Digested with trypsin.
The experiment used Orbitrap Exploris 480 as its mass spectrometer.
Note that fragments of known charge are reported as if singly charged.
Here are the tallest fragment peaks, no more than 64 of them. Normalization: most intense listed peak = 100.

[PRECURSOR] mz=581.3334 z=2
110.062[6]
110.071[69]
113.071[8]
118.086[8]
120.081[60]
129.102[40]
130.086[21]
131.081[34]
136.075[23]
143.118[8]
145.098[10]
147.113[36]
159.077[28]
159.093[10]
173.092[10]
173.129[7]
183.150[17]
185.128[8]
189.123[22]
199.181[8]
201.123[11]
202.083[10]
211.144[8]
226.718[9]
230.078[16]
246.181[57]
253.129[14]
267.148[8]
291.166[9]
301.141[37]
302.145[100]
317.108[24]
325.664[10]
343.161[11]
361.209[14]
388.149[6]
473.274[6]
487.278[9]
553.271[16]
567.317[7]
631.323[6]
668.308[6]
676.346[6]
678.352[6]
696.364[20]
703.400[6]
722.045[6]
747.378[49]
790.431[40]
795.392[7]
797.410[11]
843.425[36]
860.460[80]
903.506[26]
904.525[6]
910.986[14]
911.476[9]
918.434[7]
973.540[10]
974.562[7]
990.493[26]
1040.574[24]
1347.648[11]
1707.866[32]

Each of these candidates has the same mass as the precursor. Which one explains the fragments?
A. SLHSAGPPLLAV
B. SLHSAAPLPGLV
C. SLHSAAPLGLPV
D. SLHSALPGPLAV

The answer is SLHSAGPPLLAV, option A. The b and y ion matches total 9 for A, 2 for B, 2 for C and 6 for D.

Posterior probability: 99%
Peak identities: imm(H) at 110.071, y1 at 118.086, a2 at 173.129, y2 at 189.123, b2 at 201.123, b7++ at 325.664, b10++ at 487.278, b6 at 553.271, b8 at 747.378, b9 at 860.460, b10 at 973.540